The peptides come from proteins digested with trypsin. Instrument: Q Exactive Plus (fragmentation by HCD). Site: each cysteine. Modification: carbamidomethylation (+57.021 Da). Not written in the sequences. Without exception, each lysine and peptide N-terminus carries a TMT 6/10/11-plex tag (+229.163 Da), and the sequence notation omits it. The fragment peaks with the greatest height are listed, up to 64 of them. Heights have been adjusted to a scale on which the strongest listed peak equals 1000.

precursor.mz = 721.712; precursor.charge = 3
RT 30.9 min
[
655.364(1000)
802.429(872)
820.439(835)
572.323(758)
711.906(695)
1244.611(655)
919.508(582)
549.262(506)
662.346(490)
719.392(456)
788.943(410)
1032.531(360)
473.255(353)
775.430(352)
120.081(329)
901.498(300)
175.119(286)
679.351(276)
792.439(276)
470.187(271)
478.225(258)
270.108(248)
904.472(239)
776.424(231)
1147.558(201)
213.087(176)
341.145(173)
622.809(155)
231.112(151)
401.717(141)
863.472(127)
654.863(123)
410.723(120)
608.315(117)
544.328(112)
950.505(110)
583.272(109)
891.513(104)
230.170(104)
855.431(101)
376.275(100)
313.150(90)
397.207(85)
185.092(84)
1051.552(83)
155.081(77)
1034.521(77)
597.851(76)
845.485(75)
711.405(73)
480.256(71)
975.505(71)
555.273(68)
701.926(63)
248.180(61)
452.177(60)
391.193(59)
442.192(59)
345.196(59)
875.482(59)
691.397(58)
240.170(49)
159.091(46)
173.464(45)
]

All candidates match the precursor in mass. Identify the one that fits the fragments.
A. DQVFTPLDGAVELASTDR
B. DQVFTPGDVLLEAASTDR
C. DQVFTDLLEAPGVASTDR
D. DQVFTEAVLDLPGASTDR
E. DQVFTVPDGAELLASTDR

Answer: E
Matched b and y ions stand at 10 for A, 10 for B, 9 for C, 9 for D and 18 for E.

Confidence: 90%
Fragment matches:
m/z 175.12: y1
m/z 391.19: y3
m/z 478.23: y4
m/z 549.26: y5
m/z 662.35: y6
m/z 775.43: y7
m/z 904.47: y8
m/z 975.51: y9
m/z 1032.53: y10
m/z 1147.56: y11
m/z 1244.61: y12
m/z 622.81: y12++
m/z 345.20: b1
m/z 473.26: b2
m/z 572.32: b3
m/z 719.39: b4
m/z 820.44: b5
m/z 919.51: b6
m/z 802.43: b5-H2O
m/z 901.50: b6-H2O
m/z 544.33: a3
m/z 691.40: a4
m/z 792.44: a5
m/z 891.51: a6
m/z 185.09: internal PD-CO
m/z 213.09: internal PD
m/z 270.11: internal PDG
m/z 341.15: internal PDGA
m/z 470.19: internal PDGAE
m/z 583.27: internal PDGAEL
m/z 120.08: imm(F)
m/z 230.17: cleaved tag